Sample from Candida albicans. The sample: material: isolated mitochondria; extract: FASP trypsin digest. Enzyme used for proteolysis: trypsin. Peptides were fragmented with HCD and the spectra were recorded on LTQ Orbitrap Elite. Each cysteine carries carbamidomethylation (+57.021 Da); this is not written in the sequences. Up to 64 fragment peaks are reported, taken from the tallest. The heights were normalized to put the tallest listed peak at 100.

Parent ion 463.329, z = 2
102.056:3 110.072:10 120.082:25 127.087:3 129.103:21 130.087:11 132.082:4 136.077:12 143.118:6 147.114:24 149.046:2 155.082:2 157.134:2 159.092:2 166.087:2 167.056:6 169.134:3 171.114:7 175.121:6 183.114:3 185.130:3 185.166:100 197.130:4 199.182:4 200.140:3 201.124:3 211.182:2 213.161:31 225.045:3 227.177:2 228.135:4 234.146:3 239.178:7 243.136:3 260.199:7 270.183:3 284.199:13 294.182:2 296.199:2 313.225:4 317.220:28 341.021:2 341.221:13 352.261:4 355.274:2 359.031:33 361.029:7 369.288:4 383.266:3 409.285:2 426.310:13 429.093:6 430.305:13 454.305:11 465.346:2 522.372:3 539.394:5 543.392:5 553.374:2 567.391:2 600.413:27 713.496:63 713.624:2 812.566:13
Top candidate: IVLGLLGLK
Probability: 0.99
PTMs: none; Molecular formula: C45H84N10O10; Calculated mass: 924.6372 Da; Cleavages seen: 8 of 8; Taxon: Candida albicans
Annotation: 147.114 -> y1 +K | 260.199 -> y2 +L | 317.220 -> y3 +G | 430.305 -> y4 +L | 543.392 -> y5 +L | 600.413 -> y6 +G | 713.496 -> y7 +L | 812.566 -> y8 +V | 213.161 -> b2 +IV | 383.266 -> b4 +LG | 129.103 -> y1-H2O | 130.087 -> y1-NH3 | 185.166 -> a2 | 355.274 -> a4 | 143.118 -> int LG-CO | 171.114 -> int LG | 199.182 -> int LL-CO | 227.177 -> int LL | 270.183 -> int VLG | 284.199 -> int LGL | 341.221 -> int GLLG